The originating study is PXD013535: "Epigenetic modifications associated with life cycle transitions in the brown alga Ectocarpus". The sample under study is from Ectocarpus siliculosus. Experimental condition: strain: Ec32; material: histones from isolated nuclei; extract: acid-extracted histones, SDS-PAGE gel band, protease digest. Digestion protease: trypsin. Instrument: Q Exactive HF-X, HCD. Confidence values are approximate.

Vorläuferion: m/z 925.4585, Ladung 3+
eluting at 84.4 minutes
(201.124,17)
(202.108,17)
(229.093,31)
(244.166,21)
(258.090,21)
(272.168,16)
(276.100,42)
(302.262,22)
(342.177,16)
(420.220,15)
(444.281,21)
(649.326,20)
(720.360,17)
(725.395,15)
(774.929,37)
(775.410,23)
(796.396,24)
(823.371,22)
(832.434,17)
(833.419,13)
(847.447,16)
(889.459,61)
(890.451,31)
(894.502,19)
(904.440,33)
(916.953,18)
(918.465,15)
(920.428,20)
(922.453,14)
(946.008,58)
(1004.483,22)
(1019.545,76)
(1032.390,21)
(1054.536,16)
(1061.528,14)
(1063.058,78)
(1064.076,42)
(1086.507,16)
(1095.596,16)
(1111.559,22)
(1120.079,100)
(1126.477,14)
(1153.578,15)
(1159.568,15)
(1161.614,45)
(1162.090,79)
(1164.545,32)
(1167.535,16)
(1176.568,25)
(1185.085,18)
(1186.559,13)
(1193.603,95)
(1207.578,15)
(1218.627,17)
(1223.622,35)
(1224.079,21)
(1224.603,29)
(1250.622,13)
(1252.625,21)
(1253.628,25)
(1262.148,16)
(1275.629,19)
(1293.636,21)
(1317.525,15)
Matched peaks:
m/z 1120.079: y20++
m/z 1193.603: y21++
m/z 1063.058: y19++
m/z 1019.545: y18++
m/z 889.459: y16++
m/z 946.008: y17++
m/z 276.100: b3
m/z 774.929: y14++
m/z 1111.559: y20-NH3++
m/z 1293.636: y23++
m/z 258.090: b3-H2O
m/z 920.428: b16-NH3++
m/z 1185.085: y21-NH3++
m/z 832.434: y15++
m/z 201.124: internal SI
m/z 1054.536: y19-NH3++
m/z 847.447: y8
m/z 725.395: y13++
Call: GMSIM[Oxidation]NSFINDVFERVAGESGKLTR (prob. 0.99)
PTMs: oxidation on M5 | Formula: C118H192N34O39S2 | Matched intensity: 42% | Bonds covered: 12 of 24 | From protein: Histone H2B (Esi_0037_0094, D7FWI8) | Position in protein: 50-74 | Observed mass: 2773.354 Da